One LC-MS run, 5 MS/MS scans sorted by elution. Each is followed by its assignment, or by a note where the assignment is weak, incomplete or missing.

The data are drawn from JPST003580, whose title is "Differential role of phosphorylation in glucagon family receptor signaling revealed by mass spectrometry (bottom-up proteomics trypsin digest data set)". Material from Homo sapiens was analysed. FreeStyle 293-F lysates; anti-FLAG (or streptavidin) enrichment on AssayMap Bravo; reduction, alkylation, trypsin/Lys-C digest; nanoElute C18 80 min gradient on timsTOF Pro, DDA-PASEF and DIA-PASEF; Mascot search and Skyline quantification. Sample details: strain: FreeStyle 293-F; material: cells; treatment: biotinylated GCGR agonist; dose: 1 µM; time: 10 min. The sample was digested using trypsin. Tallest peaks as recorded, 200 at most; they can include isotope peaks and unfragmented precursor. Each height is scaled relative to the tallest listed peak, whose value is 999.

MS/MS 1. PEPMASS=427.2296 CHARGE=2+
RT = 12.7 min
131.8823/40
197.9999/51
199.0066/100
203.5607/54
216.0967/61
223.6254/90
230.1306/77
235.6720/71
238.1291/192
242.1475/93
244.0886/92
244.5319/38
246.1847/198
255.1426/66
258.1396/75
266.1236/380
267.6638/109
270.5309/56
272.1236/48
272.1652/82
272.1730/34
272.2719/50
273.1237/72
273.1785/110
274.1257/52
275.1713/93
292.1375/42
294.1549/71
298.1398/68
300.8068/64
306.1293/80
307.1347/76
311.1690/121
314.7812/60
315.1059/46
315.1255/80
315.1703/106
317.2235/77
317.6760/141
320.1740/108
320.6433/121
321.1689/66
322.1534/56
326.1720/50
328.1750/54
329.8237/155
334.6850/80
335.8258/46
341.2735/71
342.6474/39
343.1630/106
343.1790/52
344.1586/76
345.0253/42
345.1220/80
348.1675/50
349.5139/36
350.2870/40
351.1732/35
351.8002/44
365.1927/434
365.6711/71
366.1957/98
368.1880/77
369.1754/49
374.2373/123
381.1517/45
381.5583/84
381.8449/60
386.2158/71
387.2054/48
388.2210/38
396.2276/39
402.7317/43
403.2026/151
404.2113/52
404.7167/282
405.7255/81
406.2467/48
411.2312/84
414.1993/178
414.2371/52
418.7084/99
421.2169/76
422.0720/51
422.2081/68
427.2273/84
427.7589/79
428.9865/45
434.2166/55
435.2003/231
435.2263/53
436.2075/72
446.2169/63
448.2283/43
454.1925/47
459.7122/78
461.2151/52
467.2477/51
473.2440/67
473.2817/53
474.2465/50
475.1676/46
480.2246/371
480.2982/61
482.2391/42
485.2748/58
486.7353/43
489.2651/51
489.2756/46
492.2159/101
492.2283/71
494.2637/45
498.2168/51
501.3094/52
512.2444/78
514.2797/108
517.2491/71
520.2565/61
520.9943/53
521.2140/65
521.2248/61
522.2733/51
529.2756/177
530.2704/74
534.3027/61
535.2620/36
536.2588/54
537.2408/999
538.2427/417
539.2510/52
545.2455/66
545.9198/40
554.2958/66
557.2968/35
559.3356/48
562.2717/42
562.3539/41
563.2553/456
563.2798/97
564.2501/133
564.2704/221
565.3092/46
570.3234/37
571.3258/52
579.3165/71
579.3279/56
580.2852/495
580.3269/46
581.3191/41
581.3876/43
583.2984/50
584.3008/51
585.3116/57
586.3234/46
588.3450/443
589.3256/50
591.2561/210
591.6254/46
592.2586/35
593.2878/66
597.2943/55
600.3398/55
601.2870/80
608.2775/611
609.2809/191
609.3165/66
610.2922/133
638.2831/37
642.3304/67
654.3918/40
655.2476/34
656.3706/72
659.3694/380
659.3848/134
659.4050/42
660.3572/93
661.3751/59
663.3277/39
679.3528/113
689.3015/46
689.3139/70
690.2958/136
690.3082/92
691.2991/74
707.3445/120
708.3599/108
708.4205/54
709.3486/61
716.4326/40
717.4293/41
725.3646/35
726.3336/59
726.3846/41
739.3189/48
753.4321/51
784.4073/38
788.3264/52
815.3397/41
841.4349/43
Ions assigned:
ion	m/z
b5	537.2408
b6	608.2775
a6	580.2852
y6	588.3450
b3	365.1927
b5+i	538.2427
b2	266.1236
y7	659.3694
b4	480.2246
y2	246.1847
a2	238.1291
b6+i	609.2809
y4	374.2373
b7	707.3445
a7	679.3528
AVDG internal	343.1630
precursor-NH3(2+)	418.7084
b3+i	366.1957
precursor(2+)	427.2273
y3	317.2235
b5+2i	539.2510
y5	489.2651
VDG internal	272.1236
y6-H2O	570.3234
Candidate: H(+57.02)AVDGAVK - about even or (+57.02)-HAVDGAVK - about even
Too few site-determining ions to place the modification firmly.
Protein match: Stalled ribosome sensor GCN1 (GCN1, Q92616); Location: 160-167; Observed mass: 852.445 Da

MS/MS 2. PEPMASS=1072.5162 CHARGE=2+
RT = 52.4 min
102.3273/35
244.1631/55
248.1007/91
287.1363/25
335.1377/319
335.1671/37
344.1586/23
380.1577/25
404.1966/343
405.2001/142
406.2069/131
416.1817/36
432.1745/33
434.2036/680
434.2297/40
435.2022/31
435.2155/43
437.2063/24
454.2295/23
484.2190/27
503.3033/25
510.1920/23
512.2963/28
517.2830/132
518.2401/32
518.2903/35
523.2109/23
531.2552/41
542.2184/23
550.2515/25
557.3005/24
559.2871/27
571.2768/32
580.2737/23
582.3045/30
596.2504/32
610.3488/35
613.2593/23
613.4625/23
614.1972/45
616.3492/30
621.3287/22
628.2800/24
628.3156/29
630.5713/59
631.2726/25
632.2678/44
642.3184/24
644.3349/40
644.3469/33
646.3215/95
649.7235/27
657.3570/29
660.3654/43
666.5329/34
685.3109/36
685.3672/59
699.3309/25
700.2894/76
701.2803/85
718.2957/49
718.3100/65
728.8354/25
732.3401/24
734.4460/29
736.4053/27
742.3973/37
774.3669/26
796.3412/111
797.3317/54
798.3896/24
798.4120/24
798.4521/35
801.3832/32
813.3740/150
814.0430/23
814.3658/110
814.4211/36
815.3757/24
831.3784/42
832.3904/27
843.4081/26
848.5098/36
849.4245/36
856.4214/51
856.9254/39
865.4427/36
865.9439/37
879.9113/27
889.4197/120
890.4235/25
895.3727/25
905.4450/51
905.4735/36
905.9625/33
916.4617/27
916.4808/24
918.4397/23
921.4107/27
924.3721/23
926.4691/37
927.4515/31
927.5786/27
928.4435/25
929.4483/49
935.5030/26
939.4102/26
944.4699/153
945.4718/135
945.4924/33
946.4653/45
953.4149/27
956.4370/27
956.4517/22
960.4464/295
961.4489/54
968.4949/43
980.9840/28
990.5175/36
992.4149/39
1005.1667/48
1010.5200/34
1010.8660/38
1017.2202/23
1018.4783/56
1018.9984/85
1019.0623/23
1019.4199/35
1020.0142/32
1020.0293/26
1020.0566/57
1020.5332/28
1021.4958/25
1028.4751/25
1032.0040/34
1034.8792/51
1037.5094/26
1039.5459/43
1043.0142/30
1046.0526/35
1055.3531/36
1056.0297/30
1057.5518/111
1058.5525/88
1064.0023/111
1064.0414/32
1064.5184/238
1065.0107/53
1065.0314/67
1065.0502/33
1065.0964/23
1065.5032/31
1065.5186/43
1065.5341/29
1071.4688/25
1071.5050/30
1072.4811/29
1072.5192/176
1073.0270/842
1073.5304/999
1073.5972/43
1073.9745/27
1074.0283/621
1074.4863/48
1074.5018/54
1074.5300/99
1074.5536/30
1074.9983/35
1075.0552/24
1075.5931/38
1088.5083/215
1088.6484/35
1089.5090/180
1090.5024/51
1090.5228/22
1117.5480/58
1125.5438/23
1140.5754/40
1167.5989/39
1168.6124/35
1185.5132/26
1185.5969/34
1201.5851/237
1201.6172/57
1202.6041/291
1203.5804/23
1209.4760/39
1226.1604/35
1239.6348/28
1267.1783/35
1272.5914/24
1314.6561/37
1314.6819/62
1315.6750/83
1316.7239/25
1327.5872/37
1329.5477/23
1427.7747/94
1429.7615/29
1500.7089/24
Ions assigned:
ion	m/z
b3	434.2036
b2	335.1377
precursor(2+)	1072.5192
precursor-NH3(2+)	1064.0023
b10	1117.5480
y16(2+)	905.4450
b4	531.2552
b5	644.3349
y9	1140.5754
b7-NH3	801.3832
y7-NH3	939.4102
y14-H2O(2+)	798.3896
y13	1500.7089
y7	956.4517
Candidate: (+57.02)-YNVPISSADIAQNQEFYK - less likely
Observed mass: 2143.018 Da

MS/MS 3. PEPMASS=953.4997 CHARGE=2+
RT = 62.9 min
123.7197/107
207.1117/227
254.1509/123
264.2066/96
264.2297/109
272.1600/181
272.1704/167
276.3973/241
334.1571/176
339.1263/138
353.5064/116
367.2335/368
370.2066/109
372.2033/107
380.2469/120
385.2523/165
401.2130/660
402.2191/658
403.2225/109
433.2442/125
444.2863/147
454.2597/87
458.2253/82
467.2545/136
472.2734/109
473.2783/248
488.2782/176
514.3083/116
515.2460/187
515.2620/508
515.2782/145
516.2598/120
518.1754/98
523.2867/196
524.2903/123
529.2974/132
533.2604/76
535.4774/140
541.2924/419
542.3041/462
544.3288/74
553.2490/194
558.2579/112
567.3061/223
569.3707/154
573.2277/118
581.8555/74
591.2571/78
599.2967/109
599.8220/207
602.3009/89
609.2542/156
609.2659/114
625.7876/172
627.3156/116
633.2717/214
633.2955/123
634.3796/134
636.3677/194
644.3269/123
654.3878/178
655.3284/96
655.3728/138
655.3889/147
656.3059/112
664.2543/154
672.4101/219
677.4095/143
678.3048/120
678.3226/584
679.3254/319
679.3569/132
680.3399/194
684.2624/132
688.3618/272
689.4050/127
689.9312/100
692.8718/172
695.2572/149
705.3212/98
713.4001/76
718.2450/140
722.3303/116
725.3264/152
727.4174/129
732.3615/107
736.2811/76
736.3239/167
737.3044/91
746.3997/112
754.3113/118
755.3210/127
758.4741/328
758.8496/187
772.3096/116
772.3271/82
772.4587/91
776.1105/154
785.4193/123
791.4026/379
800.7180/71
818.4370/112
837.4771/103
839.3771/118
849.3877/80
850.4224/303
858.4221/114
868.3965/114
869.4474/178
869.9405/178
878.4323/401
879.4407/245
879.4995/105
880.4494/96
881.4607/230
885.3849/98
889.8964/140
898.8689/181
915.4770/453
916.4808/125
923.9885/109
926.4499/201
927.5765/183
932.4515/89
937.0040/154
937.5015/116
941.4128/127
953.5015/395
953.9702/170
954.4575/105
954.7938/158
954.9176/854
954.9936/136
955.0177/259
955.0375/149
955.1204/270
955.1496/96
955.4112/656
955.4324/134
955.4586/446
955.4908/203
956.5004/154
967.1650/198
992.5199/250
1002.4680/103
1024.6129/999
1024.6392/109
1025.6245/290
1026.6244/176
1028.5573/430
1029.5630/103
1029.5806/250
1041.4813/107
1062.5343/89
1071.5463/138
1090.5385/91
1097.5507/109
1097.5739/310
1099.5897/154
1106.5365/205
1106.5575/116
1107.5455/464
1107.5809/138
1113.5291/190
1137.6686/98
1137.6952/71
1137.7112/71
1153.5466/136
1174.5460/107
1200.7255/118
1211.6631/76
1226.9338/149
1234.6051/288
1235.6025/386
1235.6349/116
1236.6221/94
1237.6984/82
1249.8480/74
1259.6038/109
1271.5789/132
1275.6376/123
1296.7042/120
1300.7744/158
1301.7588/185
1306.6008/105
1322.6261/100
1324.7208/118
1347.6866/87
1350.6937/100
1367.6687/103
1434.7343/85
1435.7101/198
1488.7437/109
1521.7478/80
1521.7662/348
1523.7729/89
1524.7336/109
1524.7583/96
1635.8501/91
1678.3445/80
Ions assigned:
ion	m/z
y3	401.2130
y5	678.3226
y4	515.2620
b8	915.4770
b9	1028.5573
b5-H2O	541.2924
y7	878.4323
precursor(2+)	953.5015
y10+i	1235.6025
y6	791.4026
b3-H2O	367.2335
y13	1521.7662
y5+i	679.3254
b10-H2O	1097.5739
y10	1234.6051
y7+i	879.4407
y9	1106.5365
b2	272.1600
b6-H2O	654.3878
b6-H2O+i	655.3889
b8+i	916.4808
b2-H2O	254.1509
b4	472.2734
b13-NH3	1488.7437
b9+i	1029.5630
y7+2i	880.4494
b4-H2O	454.2597
y11	1347.6866
y12	1434.7343
b11-NH3	1211.6631
Candidate: (+57.02)-ITISSLQDLSIYNPER - more likely than not
Observed mass: 1904.985 Da

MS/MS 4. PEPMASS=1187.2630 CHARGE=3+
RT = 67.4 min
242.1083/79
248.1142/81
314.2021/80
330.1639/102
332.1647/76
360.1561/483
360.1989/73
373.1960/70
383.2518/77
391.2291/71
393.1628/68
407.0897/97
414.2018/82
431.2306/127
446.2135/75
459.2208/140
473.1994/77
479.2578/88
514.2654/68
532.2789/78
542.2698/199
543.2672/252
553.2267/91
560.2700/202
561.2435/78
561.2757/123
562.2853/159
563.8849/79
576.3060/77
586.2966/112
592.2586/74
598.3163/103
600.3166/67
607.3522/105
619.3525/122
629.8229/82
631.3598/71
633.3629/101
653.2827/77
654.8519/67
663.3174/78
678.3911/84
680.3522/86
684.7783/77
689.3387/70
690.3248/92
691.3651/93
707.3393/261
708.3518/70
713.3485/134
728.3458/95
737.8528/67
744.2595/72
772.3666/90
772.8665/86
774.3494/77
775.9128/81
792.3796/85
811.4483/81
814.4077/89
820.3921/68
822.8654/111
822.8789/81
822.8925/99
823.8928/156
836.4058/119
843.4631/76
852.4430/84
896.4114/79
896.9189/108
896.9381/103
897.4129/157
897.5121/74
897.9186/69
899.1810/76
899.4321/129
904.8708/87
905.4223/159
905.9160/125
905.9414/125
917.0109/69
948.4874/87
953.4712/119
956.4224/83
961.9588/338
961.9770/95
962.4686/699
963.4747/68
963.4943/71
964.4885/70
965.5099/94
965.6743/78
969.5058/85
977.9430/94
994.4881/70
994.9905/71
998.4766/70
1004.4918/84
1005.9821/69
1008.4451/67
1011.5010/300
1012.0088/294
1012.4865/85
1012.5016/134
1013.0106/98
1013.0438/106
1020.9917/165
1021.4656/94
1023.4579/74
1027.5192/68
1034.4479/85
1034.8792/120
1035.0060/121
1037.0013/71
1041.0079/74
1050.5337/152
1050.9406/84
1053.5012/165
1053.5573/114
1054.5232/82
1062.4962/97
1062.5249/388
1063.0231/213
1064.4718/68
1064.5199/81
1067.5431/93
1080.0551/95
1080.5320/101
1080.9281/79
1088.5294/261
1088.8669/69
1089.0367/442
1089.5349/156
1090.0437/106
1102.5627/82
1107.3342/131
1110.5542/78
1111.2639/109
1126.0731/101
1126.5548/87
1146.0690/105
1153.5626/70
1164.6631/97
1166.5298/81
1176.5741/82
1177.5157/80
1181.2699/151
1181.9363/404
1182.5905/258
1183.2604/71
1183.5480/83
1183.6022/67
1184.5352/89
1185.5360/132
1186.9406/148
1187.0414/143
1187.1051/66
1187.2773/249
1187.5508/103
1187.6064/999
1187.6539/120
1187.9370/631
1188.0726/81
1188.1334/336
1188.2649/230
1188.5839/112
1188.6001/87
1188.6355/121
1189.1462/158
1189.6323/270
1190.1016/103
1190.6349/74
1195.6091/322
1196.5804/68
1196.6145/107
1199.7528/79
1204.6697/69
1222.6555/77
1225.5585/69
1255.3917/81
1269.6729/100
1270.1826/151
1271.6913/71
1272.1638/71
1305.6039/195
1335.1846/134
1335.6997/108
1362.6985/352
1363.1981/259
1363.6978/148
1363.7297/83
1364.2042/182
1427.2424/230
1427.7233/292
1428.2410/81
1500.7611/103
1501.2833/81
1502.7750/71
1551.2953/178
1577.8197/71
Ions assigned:
ion	m/z
b3	360.1561
y26(2+)	1362.6985
y11	1195.6091
b6	707.3393
y26(2+)+i	1363.1981
b5	560.2700
b5-H2O	542.2698
y26(2+)+3i	1364.2042
precursor-NH3(3+)	1181.2699
y24(2+)+i	1270.1826
y26(2+)+2i	1363.6978
b4	459.2208
b10+i	1185.5360
a4	431.2306
b5+i	561.2757
y20(2+)	1053.5573
y11+i	1196.6145
y11(2+)	598.3163
y10-H2O	1080.5320
y24(2+)	1269.6729
b9	1021.4656
b10	1184.5352
y14(2+)	775.9128
y15(2+)	811.4483
b10-H2O	1166.5298
a5	532.2789
a3	332.1647
y3	391.2291
b6-H2O	689.3387
y9-NH3	994.4881
y12(2+)	654.8519
Candidate: VMEVTFQGEYPATLVSQGAEIIPSGTEHPVFPK at M+1 - highly likely
Theoretical neutral mass: 3557.7752 Da; Matched intensity: 18%; Protein match: FMR1-interacting protein NUFIP2 (NUFIP2, Q7Z417); Location: 531-563; Observed mass: 3558.767 Da (M+1 peak)

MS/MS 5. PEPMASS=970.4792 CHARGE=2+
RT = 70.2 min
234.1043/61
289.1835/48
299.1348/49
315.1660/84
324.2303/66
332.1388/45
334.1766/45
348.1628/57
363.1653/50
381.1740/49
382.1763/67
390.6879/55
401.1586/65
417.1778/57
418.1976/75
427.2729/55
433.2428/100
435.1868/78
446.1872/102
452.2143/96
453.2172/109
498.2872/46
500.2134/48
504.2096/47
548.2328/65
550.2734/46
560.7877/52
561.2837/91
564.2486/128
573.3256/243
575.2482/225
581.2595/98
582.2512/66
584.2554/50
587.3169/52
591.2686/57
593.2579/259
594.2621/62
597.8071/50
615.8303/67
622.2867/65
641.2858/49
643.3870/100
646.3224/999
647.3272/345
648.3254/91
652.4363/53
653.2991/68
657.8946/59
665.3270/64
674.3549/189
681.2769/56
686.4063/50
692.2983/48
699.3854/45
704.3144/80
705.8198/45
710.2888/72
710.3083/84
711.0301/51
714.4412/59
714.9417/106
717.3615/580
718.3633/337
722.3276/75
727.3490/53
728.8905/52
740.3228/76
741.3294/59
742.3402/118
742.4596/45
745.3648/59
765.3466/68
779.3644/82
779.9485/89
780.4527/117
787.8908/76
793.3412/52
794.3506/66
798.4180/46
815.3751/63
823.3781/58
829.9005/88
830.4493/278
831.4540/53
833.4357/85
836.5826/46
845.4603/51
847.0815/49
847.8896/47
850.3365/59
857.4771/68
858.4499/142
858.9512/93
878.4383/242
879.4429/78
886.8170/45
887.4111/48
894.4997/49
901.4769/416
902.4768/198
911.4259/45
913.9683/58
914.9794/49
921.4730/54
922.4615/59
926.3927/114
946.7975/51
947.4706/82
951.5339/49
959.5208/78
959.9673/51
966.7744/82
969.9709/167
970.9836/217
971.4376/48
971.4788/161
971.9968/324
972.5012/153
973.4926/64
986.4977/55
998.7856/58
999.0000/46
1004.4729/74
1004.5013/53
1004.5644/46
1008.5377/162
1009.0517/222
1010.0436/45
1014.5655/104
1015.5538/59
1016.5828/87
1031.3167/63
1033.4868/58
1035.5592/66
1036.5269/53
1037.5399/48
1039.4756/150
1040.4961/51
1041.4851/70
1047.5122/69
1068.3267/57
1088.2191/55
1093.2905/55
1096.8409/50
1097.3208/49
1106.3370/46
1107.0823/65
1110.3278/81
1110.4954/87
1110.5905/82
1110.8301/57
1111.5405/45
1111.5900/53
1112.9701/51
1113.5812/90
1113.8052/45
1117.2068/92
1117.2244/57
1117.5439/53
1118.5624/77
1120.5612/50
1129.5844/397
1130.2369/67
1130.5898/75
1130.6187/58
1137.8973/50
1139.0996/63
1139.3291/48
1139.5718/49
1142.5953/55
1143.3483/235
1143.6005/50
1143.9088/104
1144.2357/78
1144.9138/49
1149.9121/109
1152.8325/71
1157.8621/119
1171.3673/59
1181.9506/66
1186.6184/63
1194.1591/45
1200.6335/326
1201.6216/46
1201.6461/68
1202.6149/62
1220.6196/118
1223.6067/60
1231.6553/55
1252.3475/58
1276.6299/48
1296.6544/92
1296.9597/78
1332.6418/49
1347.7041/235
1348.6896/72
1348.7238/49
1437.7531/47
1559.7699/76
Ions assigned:
ion	m/z
y6	646.3224
y7	717.3615
y9	901.4769
y11	1129.5844
y6+i	647.3272
y7+i	718.3633
y12	1200.6335
y8	830.4493
b6	593.2579
y13	1347.7041
b6-H2O	575.2482
y9+i	902.4768
y13(2+)	674.3549
b10	1039.4756
b9	926.3927
y10	1014.5655
b5	446.1872
y6+2i	648.3254
b11	1110.4954
SAEF internal	435.1868
b7	740.3228
b7-H2O	722.3276
y11+i	1130.5898
a5	418.1976
y12+i	1201.6461
b6+i	594.2621
b12	1223.6067
b7+i	741.3294
y8+i	831.4540
b8-H2O	793.3412
b4-H2O	299.1348
b13-H2O	1276.6299
y3	289.1835
Candidate: SASAEFFADIALAPMEAAK - almost certain
Theoretical neutral mass: 1938.9397 Da; Precursor mass error: +2.1 ppm; Matched intensity: 34%; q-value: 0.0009; Protein match: Solute carrier family 25 member 3 (SLC25A3, Q00325); Location: 169-187; Observed mass: 1938.944 Da